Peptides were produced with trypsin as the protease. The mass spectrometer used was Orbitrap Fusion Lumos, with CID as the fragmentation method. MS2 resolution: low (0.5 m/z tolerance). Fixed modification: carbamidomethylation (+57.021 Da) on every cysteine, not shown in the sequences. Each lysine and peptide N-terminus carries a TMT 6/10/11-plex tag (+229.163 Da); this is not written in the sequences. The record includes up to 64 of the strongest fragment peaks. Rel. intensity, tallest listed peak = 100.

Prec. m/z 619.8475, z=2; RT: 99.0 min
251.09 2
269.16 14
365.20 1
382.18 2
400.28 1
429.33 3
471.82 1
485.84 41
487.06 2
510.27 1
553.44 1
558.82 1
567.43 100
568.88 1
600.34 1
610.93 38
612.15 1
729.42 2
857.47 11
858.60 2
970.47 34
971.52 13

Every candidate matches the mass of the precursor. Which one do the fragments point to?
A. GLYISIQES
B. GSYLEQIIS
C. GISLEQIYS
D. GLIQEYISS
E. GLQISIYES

Select C (GISLEQIYS).

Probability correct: 99%
What each peak is: 610.93 [prec-18^2], 970.47 [b7], 269.16 [y2], 971.52 [b7 isotope], 857.47 [b6], 429.33 [b6^2], 251.09 [y2-18], 729.42 [b5], 858.60 [b6 isotope], 600.34 [b4], 400.28 [b2]